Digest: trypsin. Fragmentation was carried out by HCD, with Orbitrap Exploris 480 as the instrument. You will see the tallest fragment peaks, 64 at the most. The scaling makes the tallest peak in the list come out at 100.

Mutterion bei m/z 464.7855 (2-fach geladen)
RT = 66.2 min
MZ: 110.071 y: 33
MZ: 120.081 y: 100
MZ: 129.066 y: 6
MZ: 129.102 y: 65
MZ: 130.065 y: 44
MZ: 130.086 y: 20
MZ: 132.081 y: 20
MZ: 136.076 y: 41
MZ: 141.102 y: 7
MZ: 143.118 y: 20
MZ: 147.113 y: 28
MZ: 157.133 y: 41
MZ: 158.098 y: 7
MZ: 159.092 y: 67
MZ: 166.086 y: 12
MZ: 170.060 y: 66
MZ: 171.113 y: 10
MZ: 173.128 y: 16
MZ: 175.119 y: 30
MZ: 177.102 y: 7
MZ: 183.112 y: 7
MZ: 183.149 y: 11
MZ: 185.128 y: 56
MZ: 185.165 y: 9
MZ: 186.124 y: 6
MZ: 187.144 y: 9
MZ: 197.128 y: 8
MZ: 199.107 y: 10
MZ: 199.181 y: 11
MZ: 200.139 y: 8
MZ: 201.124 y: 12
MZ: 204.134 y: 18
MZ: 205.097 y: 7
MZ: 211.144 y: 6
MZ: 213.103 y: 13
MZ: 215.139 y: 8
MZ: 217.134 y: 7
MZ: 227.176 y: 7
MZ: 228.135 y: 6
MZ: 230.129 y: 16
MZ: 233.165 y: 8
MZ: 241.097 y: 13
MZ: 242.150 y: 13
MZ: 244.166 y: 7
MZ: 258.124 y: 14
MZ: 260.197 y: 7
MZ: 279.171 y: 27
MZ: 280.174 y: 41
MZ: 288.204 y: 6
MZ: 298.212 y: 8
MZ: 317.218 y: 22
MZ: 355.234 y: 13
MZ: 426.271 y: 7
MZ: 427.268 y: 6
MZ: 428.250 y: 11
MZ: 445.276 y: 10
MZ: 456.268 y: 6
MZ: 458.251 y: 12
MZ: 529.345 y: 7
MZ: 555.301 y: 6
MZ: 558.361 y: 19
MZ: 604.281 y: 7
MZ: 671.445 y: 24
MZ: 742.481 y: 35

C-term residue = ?
K, that is, lysine.

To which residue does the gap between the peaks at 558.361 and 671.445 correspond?
That is a gap of 113.084, so it matches leucine or isoleucine (L/I) (residue mass 113.084).

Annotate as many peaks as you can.
129.102 is y1-H2O; 130.086 is y1-NH3; 147.113 is y1; 159.092 is Imm-W; 186.124 is y2-H2O; 204.134 is y2; 230.129 is a2; 258.124 is b2; 298.212 is ALL internal; 317.218 is y3; 355.234 is LLQ internal; 426.271 is ALLQ internal; 427.268 is y4-H2O; 428.250 is y4-NH3; 445.276 is y4; 456.268 is precursor-NH3²⁺; 558.361 is y5; 671.445 is y6; 742.481 is y7

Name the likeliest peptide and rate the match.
{"WALLQLGK": 0.99}

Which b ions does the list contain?
b2.

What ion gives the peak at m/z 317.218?
m/z 317.218 is y3: the last 3 residues (LGK), charge 1+.

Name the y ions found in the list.
y1, y2, y3, y4, y5, y6 and y7.

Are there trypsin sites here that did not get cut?
Count: 0.